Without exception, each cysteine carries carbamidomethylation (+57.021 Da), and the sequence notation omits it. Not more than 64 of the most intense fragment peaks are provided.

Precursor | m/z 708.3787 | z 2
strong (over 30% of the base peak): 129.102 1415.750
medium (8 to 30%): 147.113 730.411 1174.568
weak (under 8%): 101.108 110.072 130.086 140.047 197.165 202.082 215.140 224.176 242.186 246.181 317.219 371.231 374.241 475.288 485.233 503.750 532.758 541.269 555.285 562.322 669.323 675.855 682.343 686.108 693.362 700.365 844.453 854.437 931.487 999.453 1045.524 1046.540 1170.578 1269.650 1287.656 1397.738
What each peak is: 147.113 -> y1, 246.181 -> y2, 317.219 -> y3, 374.241 -> y4, 475.288 -> y5, 562.322 -> y6, 730.411 -> y8, 844.453 -> y9, 931.487 -> y10, 1045.524 -> y11, 1174.568 -> y12, 1287.656 -> y13, 242.186 -> b2, 371.231 -> b3, 854.437 -> b8, 1170.578 -> b12, 1269.650 -> b13, 129.102 -> y1-H2O, 130.086 -> y1-NH3, 224.176 -> b2-H2O, 555.285 -> b5-NH3, 669.323 -> b6-NH3, 541.269 -> b11-H2O++, 101.108 -> a1, 1415.750 -> p, 485.233 -> int PASTGA
Sequences that fit:
* KLENSNPASTGAVK (prob. 0.99)
Modifications: none
Formula: C59H102N18O22
Monoisotopic mass: 1414.7416 Da
Precursor mass error: +0.9 ppm
Matched intensity: 87%
Cleavages seen: 12 of 13
Neutral mass: 1414.743 Da
Order not shown by the fragments: P7-A8

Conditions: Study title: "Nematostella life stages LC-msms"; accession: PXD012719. This one is from Nematostella vectensis. Digestion was done with trypsin. Acquired on Q Exactive. Processing: isotope clusters collapsed and converted to charge 1; other peaks left as measured.